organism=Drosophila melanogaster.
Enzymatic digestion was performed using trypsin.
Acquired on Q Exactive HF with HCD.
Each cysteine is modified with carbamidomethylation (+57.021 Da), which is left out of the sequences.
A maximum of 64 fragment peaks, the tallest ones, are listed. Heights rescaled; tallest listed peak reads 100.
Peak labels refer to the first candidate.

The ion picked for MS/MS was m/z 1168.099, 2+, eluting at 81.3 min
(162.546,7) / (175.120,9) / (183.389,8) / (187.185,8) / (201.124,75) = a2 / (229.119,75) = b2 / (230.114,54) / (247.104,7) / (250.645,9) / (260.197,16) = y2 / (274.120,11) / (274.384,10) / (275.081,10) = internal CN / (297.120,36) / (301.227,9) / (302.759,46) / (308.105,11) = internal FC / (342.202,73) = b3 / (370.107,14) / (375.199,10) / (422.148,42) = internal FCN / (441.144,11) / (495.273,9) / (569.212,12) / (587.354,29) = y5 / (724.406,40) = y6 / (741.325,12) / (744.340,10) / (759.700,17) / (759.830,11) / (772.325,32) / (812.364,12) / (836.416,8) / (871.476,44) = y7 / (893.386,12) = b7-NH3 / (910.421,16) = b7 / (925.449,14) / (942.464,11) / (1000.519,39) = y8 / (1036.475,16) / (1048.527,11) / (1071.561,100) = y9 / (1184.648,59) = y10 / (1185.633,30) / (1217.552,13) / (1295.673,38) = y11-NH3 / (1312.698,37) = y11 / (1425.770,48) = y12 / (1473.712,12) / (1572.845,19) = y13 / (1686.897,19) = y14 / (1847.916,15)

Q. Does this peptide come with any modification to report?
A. No modifications to list.

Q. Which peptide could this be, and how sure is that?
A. DIIFCNFLQIAEFHNNVLK
Confidence: confident

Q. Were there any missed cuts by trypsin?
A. Zero missed sites.

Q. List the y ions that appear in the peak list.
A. y2, y5, y6, y7, y8, y9, y10, y11, y12, y13 and y14.

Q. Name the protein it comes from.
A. Protein Obscurin (Obsc, A8DYP0), residues 130 to 148.